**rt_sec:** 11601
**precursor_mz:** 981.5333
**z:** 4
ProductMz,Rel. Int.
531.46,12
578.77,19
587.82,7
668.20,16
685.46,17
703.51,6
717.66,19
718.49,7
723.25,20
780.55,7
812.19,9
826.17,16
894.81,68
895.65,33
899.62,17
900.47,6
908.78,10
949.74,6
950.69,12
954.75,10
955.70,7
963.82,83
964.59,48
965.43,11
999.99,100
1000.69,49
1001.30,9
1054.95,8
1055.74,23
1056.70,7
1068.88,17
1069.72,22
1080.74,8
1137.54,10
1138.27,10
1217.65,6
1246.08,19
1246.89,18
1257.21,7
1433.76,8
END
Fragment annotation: 999.99 -> y(14)++ | 963.82 -> b(12)++ | 894.81 -> y(12)++ | 723.25 -> y(9)++ | 578.77 -> y(6)++ or b(6)-H2O++ | 717.66 -> b(8)++ | 1246.08 -> y(18)++ | 1068.88 -> b(14)++ | 685.46 -> y(4)+ | 899.62 -> b(11)++ | 668.20 -> b(7)++ | 826.17 -> b(10)++ | 531.46 -> b(5)++ | 1137.54 -> y(16)++ | 812.19 -> y(17)+++ | 1433.76 -> b(8)+ | 780.55 -> y(10)++ | 587.82 -> b(6)++ | 1217.65 -> y(17)++
Ranked matches:
1. (tmt)-K(tmt)TEEDLC(cam)VGC(cam)FQPIPMDSSDLK(tmt)PVLK(tmt) [0.99]
PTMs: a TMT 6/10/11-plex tag on the N-terminus, a TMT 6/10/11-plex tag on K1, carbamidomethylation on C7, carbamidomethylation on C10, a TMT 6/10/11-plex tag on K22 and a TMT 6/10/11-plex tag on K26
Chemical formula: C162[13C]16H292N36[15N]4O51S3
Precursor error: -0.6 ppm
Share of listed intensity explained: 60%
Observed mass: 3922.104 Da
Order not shown by the fragments: K1-D5, P13-I14, P15-M16, S18-K22, P23-K26

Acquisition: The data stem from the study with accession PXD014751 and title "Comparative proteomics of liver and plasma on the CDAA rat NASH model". Taxon: Rattus norvegicus. For digestion, trypsin was used. The mass spectrometer used was Orbitrap Fusion Lumos, with CID as the fragmentation method. Fragment tolerance: 0.5 m/z.